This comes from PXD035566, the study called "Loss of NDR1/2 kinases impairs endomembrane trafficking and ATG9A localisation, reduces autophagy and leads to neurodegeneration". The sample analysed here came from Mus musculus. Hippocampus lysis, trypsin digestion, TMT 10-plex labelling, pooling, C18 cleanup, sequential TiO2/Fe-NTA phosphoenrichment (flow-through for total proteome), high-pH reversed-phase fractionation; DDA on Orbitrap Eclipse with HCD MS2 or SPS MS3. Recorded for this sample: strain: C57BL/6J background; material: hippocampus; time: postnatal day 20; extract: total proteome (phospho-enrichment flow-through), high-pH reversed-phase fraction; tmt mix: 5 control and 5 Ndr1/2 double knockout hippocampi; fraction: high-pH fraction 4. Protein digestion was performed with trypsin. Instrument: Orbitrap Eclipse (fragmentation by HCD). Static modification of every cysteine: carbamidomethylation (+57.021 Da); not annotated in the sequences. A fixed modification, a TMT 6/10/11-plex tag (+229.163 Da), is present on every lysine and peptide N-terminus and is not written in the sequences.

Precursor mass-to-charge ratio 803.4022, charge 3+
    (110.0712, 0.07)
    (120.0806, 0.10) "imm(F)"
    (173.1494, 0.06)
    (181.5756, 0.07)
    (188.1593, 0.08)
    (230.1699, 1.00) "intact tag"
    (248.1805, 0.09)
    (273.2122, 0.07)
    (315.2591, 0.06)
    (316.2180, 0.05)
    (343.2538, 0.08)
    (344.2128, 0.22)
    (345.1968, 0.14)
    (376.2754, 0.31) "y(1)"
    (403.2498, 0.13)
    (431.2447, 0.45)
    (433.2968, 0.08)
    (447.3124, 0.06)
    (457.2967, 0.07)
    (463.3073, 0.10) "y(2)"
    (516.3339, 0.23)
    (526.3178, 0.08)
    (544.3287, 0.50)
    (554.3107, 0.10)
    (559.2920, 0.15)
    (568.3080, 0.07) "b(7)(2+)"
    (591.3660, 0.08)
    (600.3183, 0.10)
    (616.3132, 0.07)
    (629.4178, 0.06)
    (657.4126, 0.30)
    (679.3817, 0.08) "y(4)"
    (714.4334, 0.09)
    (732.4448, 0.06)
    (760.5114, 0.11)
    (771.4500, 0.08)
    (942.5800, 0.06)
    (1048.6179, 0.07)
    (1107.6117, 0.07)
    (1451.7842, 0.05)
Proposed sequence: VRPYFNEFQGM[Oxidation]DSESK (90%)
Elemental formula: C101[13C]8H164N24[15N]2O33S
Precursor mass error: -1.5 ppm
Matched intensity: 29%
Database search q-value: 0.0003
From protein: Roundabout homolog 2 (Robo2, Q7TPD3)
Organism: Mus musculus
Observed mass: 2407.185 Da
Residues the ladder does not order: V1-E7, F8-D12, S13-E14
Further peaks fit a co-eluting peptide: DVDGLTSVSAGK (2+, m/z 803.96): y(2) 433.30, b(3) 559.29, y(4) 591.37, b(4) 616.31, y(9) 1048.62